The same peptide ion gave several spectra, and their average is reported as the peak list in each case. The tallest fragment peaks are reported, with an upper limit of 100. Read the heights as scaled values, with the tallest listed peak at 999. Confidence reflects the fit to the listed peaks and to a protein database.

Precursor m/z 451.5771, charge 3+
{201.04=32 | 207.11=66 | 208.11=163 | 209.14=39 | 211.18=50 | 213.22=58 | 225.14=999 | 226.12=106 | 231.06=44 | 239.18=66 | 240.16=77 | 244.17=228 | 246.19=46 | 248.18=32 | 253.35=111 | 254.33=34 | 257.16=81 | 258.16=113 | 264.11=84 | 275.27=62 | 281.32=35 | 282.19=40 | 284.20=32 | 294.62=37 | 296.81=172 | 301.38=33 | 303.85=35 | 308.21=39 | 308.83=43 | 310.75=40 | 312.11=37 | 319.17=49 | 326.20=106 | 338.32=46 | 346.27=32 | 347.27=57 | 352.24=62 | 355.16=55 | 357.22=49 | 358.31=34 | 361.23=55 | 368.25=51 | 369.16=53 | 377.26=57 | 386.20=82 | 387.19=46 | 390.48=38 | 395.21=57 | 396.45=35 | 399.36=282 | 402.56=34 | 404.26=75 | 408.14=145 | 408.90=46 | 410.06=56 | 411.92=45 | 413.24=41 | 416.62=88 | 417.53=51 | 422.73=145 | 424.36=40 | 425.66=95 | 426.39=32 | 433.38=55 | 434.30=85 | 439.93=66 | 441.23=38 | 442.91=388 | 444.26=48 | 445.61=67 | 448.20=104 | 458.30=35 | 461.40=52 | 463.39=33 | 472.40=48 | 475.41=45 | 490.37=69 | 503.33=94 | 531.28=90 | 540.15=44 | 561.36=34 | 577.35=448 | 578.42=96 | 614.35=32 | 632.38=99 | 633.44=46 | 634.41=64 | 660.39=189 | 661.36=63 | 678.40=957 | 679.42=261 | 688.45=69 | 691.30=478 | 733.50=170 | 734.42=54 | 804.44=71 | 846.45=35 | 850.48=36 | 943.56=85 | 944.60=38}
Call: SHGKPLTEVEQK
Confidence: 99%
Share of listed intensity explained: 24%
Source protein: Metal-binding protein ZinT (zinT, P76344)
Protein positions: 28-39
Protein's organism: Escherichia coli
Order taken from the database: Q11-K12
Ion assignments: {"b2": 225.14, "y2-H2O": 257.16, "y2-NH3": 258.16, "b3-H2O": 264.11, "y2": 275.27, "b3": 282.19, "y3-H2O": 386.20, "y3": 404.26, "y11+++": 422.73, "b8++": 425.66, "y4": 503.33, "y5": 632.38, "y6": 733.50, "y6 13C": 734.42, "y7": 846.45, "b8": 850.48, "y8": 943.56, "y8 13C": 944.60}

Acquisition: The sample analysed here came from Escherichia coli. Which fragmentation method? HCD. The fragment scans are low resolution (about ±0.5 m/z).